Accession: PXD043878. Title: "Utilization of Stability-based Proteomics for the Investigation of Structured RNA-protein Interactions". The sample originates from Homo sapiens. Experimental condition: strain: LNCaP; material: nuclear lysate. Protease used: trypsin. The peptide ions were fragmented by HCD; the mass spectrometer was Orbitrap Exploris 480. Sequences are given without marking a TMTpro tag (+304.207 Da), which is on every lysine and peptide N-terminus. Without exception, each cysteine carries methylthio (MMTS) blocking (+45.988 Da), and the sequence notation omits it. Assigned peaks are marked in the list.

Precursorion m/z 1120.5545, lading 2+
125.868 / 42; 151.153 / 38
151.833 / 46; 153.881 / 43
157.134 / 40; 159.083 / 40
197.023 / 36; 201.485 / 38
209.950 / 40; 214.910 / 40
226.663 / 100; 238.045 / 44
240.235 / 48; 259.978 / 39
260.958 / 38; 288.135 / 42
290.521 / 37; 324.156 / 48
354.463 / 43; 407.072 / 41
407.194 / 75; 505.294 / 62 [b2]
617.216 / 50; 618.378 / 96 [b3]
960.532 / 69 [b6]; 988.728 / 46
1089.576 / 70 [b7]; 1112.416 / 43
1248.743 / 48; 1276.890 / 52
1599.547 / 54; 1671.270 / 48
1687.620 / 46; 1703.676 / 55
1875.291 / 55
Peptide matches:
  EAILNDEIYCPPETAVL [0.60]
  something else [0.40]
Observed mass: 2239.094 Da